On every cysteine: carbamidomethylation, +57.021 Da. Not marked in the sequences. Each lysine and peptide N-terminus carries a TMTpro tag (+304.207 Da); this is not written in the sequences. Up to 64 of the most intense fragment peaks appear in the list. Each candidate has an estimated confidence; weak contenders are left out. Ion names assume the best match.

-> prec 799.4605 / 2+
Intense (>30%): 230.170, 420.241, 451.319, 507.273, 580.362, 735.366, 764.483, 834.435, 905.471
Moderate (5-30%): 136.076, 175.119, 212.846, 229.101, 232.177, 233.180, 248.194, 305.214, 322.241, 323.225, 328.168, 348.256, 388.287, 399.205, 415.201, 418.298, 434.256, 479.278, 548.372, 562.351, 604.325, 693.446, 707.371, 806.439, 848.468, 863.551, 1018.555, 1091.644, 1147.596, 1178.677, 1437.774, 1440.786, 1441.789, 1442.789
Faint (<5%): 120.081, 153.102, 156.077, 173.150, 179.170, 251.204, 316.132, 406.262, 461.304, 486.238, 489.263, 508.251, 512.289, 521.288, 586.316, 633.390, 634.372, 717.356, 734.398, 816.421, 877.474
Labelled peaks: {"451.319": "y1+", "580.362": "y2+", "693.446": "y3+", "764.483": "y4+", "863.551": "y5+", "1091.644": "y7+", "1178.677": "y8+", "420.241": "b1+", "507.273": "b2+", "604.325": "b3+", "735.366": "b4+", "834.435": "b5+", "905.471": "b6+", "1018.555": "b7+", "1147.596": "b8+", "562.351": "y2-H2O+", "489.263": "b2-H2O+", "586.316": "b3-H2O+", "717.356": "b4-H2O+", "816.421": "b5-H2O+", "479.278": "a2+", "707.371": "a4+", "806.439": "a5+", "877.474": "a6+", "229.101": "int PM", "316.132": "int SPM", "328.168": "int PMV", "399.205": "int PMVA", "415.201": "int SPMV", "512.289": "int PMVAL", "305.214": "cleaved tag"}
Proposed peptide: DSPMVALEK (almost certain, 99%)
Modifications: only the fixed ones; Molecular formula: C58[13C]14H122N12[15N]4O21S; Calculated mass: 1596.9042 Da; Mass error: +1.4 ppm; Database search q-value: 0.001; Protein: Adenylate cyclase type 3 (Adcy3, P21932); Position in protein: 809-817; Taxon: Rattus norvegicus; Measured neutral mass: 1596.906 Da

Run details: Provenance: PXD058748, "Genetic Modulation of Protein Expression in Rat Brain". The biological source of the sample is Rattus norvegicus. Sample details: material: whole brain. The sample was digested using trypsin. Recorded with HCD fragmentation (instrument: Orbitrap Fusion).